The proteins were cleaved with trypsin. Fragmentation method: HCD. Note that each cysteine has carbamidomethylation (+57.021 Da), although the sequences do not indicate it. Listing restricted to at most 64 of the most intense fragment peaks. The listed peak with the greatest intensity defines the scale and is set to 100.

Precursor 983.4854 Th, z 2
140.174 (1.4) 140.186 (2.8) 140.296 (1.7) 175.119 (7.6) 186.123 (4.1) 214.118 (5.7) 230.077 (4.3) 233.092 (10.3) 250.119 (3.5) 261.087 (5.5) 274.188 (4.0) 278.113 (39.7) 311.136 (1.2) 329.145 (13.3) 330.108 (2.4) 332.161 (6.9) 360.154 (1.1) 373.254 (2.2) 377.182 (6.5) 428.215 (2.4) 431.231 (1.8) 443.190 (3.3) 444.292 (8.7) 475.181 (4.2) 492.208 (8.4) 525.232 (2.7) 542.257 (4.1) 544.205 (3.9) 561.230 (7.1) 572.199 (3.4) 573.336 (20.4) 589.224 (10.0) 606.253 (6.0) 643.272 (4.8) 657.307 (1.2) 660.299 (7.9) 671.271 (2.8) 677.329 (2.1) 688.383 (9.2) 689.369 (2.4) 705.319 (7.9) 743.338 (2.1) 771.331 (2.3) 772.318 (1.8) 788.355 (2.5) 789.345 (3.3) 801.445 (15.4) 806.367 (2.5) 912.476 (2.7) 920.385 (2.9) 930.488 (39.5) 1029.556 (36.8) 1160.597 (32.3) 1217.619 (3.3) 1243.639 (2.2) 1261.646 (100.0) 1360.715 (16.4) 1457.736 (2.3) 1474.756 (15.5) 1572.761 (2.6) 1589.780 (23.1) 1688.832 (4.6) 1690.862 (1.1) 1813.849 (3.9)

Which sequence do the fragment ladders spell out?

The precursor is at m/z 983.4854, its charge is 2+, and its neutral mass is 1964.956 Da.

From a start of water plus a proton (19.018), the y ions read from the C-terminal end:
y1 175.119: +156.101 = R
y2 274.188: +99.069 = V
y3 373.254: +99.066 = V
y4 444.292: +71.038 = A
y5 573.336: +129.044 = E
y7 801.445: +228.109 = tentatively D + L/I, or E + V, or M + P, order unknown
y8 930.488: +129.043 = E
y9 1029.556: +99.068 = V
y10 1160.597: +131.041 = M
y11 1261.646: +101.049 = T
y12 1360.715: +99.069 = V
y13 1474.756: +114.041 = N
y14 1589.780: +115.024 = D
Delta (MH+ - last y): 376.18 = residues left unassigned

b series, read from the N-terminus, starting from a proton (1.007):
b2 278.113: +277.106 = tentatively N + Y, order unknown
b3 377.182: +99.069 = V
b4 492.208: +115.026 = D
b5 606.253: +114.045 = N
b6 705.319: +99.066 = V
b7 806.367: +101.048 = T

Result: (277.106 Da)VDNVTMVE(228.109 Da)EAVVR, incomplete where a mass is shown.

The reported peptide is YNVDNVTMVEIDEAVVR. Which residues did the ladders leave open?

- YN: calculated 277.106, observed 277.106
- ID: calculated 228.111, observed 228.109
The whole peptide comes to 1964.951 Da, against 1964.956 measured.

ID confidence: 99%
Annotation:
  175.119 y(1)
  274.188 y(2)
  373.254 y(3)
  444.292 y(4)
  573.336 y(5)
  801.445 y(7)
  930.488 y(8)
  1029.556 y(9)
  1160.597 y(10)
  1261.646 y(11)
  1360.715 y(12)
  1474.756 y(13)
  1589.780 y(14)
  278.113 b(2)
  377.182 b(3)
  492.208 b(4)
  606.253 b(5)
  705.319 b(6)
  806.367 b(7)
  912.476 y(8)-18
  1243.639 y(11)-18
  1457.736 y(13)-17
  1572.761 y(14)-17
  261.087 b(2)-17
  360.154 b(3)-17
  475.181 b(4)-17
  589.224 b(5)-17
  788.355 b(7)-18
  789.345 b(7)-17
  920.385 b(8)-17
  250.119 a(2)
  677.329 a(6)
  186.123 internal NV-28
  214.118 internal NV
  230.077 internal DN
  329.145 internal NVD
  332.161 internal VTM
  428.215 internal VDNV
  431.231 internal VTMV
  443.190 internal NVDN